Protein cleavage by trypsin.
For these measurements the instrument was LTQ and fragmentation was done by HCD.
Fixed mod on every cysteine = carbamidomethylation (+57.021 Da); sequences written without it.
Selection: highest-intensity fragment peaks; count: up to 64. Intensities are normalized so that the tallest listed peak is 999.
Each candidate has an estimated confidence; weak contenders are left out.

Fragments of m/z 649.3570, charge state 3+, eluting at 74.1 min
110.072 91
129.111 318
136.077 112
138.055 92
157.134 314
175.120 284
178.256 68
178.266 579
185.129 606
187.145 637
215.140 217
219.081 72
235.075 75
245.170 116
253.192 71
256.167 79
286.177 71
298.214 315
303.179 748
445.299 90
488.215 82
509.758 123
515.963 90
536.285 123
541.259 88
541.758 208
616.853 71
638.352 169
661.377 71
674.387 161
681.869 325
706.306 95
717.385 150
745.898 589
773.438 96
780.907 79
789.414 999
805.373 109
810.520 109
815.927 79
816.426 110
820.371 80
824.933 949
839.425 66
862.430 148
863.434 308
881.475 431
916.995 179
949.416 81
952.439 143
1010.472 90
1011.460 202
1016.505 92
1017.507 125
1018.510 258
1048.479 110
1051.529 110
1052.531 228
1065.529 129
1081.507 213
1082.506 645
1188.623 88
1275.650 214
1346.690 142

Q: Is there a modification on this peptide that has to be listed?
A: None.

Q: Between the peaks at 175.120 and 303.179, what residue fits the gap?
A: A gap of 128.059 fits glutamine (Q), residue mass 128.059.

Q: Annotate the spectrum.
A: 175.12 y1; 303.18 y2; 681.87 y12++; 717.39 y13++; 745.90 y14++; 789.41 y15++; 824.93 y16++; 881.48 y17++; 917.00 y18++; 185.13 b2; 298.21 b3; 780.91 y15-NH3++; 815.93 y16-H2O++; 816.43 y16-NH3++; 157.13 a2; 187.15 int. LT-CO; 215.14 int. LT; 256.17 int. ALA; 110.07 imm. H

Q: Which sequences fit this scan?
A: IALASGASGLTVHPRPDQR, high

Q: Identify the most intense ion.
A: m/z 789.414: y15++, the last 15 residues (SGASGLTVHPRPDQR), charge 2+.

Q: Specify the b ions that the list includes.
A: b2 and b3.

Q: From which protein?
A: Pyridoxine 5'-phosphate synthase (pdxJ, Q2K6J8), residues 32 to 50.

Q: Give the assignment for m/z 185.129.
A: m/z: 185.129 | Ion: b2 | Description: the first 2 residues (IA), charge 1+